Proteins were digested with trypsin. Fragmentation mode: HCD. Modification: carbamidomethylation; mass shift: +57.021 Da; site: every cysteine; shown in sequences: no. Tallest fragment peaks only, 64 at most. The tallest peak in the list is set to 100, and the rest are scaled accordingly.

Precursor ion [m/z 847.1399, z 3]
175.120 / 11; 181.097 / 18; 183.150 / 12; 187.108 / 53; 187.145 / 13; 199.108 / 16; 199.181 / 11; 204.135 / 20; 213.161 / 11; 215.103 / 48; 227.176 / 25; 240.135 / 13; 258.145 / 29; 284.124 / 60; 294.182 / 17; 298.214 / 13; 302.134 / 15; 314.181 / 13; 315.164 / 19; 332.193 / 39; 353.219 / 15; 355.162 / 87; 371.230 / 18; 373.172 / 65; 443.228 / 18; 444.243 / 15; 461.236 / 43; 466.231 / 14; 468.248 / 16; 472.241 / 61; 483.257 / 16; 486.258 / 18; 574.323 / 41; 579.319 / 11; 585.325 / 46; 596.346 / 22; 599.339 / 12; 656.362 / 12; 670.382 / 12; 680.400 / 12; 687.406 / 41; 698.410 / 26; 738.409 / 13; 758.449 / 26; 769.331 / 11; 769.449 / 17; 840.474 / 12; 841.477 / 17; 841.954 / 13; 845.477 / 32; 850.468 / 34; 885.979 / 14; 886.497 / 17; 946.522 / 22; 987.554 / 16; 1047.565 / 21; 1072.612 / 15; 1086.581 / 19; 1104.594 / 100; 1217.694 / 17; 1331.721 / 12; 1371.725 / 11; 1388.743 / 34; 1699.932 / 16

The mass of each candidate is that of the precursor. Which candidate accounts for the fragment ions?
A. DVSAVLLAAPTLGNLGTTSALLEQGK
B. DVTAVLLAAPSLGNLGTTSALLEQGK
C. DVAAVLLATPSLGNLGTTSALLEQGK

A: DVSAVLLAAPTLGNLGTTSALLEQGK.

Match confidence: almost certain, 99%
Annotated peaks:
204.14 y2 +GK
332.19 y3 +Q
461.24 y4 +E
574.32 y5 +L
687.41 y6 +L
758.45 y7 +A
845.48 y8 +S
946.52 y9 +T
1047.57 y10 +T
1104.59 y11 +G
1331.72 y13 +NL
1388.74 y14 +G
1699.93 y17 +PTL
850.47 y17^2
885.98 y18^2 +A
215.10 b2 +DV
302.13 b3 +S
373.17 b4 +A
472.24 b5 +V
585.33 b6 +L
698.41 b7 +L
769.45 b8 +A
840.47 b9 +A
314.18 y3-H2O
315.16 y3-NH3
443.23 y4-H2O
670.38 y6-NH3
1086.58 y11-H2O
1371.73 y14-NH3
841.95 y17-NH3^2
284.12 b3-H2O
355.16 b4-H2O
680.40 b7-H2O
187.11 a2
181.10 internal PT-H2O
199.11 internal PT
199.18 internal LL-CO
213.16 internal VL
227.18 internal LL
240.14 internal AAP
258.15 internal VSA
298.21 internal LLA
353.22 internal LAAP
371.23 internal SAVL
483.26 internal PTLGN
596.35 internal PTLGNL